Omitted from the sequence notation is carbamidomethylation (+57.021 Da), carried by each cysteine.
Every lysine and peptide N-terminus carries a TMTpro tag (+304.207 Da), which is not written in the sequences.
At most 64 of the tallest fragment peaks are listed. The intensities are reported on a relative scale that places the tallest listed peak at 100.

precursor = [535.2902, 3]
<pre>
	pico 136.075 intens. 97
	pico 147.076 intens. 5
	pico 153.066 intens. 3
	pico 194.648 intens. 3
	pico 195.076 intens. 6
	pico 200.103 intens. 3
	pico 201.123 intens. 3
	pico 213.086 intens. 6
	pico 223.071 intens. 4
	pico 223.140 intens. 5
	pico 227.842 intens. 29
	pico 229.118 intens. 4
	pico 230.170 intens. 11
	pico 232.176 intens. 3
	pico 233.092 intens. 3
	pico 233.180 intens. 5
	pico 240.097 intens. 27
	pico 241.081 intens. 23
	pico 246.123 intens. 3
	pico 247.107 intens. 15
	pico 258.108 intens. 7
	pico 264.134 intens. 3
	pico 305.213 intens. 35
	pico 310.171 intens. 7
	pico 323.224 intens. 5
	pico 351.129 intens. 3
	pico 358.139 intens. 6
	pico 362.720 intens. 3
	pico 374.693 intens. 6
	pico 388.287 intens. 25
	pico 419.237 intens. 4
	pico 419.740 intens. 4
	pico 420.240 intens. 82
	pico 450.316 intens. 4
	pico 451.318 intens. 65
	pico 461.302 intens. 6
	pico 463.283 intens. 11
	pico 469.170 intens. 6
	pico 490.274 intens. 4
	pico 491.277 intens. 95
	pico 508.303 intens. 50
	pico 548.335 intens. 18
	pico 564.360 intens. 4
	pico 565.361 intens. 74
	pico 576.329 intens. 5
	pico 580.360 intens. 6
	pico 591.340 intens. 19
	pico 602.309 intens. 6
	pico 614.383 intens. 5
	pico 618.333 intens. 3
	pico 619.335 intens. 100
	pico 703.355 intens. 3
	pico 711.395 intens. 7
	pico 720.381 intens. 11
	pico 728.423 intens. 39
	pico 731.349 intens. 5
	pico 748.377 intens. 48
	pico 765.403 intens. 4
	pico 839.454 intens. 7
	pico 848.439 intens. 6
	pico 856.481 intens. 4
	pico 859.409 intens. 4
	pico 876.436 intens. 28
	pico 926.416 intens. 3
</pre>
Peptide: DAQEQYNK (99%)
Mods: only the fixed ones
Monoisotopic mass: 1602.8499 Da
Mass error: -0.7 ppm
Cleavages seen: 7 of 7
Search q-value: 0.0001
Protein: Protein diaphanous homolog 1 (DIAPH1, O60610)
Species: Homo sapiens
Observed mass: 1602.849 Da
Ions assigned: 136.075 imm(Y), 200.103 AQ internal, 240.097 QE-H2O internal, 258.108 QE internal, 305.213 whole tag, 420.240 b1, 451.318 y1, 463.283 a2, 491.277 b2, 548.335 y2-NH3, 565.361 y2, 591.340 a3, 602.309 b3-NH3, 619.335 b3, 711.395 y3-NH3, 720.381 a4, 728.423 y3, 731.349 b4-NH3, 748.377 b4, 839.454 y4-NH3, 848.439 a5, 856.481 y4, 859.409 b5-NH3, 876.436 b5

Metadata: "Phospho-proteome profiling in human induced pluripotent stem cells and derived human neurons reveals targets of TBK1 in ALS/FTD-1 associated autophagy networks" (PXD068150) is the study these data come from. The sample under study is from Homo sapiens. Sample conditions: method: TMTpro 18-plex, Orbitrap HCD MS2. Digestion protease: trypsin. Fragmentation was done with HCD.